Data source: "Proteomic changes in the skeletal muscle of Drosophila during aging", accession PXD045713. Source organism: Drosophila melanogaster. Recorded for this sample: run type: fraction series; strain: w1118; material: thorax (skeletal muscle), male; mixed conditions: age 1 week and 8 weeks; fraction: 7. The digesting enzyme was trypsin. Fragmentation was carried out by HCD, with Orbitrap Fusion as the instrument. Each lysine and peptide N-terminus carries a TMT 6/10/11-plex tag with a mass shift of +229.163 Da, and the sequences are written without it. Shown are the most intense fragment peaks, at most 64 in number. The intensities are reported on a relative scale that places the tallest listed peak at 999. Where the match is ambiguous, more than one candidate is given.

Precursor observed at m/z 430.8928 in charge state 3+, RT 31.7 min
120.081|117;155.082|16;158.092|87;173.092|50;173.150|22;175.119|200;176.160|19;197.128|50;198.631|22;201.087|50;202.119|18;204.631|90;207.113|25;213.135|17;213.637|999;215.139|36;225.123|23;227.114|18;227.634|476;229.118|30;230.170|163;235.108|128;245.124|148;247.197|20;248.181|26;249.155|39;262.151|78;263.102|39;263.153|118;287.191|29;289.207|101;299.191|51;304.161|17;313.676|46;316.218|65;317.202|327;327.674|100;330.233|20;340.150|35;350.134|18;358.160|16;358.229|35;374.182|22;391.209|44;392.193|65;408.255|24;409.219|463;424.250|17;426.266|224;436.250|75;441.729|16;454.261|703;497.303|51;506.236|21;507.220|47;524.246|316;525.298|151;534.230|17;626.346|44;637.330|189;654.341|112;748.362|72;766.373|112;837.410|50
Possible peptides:
  SHAEIDFSR 0.99
Precursor mass error: -0.1 ppm; Share of listed intensity explained: 74%; Bonds covered: 8 of 8; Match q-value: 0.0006; Residues the ladder does not order: none
Annotation: immonium F at 120.081, y1-NH3 at 158.092, int. AE-CO at 173.092, y1 at 175.119, int. AE at 201.087, int. FS-CO at 207.113, b2++ at 227.634, int. ID at 229.118, whole tag at 230.170, int. FS at 235.108, y2-NH3 at 245.124, y2 at 262.151, int. DF at 263.102, b3++ at 263.153, a1 at 289.207, b1 at 317.202, b4++ at 327.674, int. EID-H2O at 340.150, int. DFS at 350.134, int. EID at 358.160, y3-H2O at 391.209, y3-NH3 at 392.193, y3 at 409.219, a2 at 426.266, b2-H2O at 436.250, b6++ at 441.729, b2 at 454.261, a3 at 497.303, y4-H2O at 506.236, y4-NH3 at 507.220, y4 at 524.246, b3 at 525.298, a4 at 626.346, y5 at 637.330, b4 at 654.341, y6-H2O at 748.362, y6 at 766.373, y7 at 837.410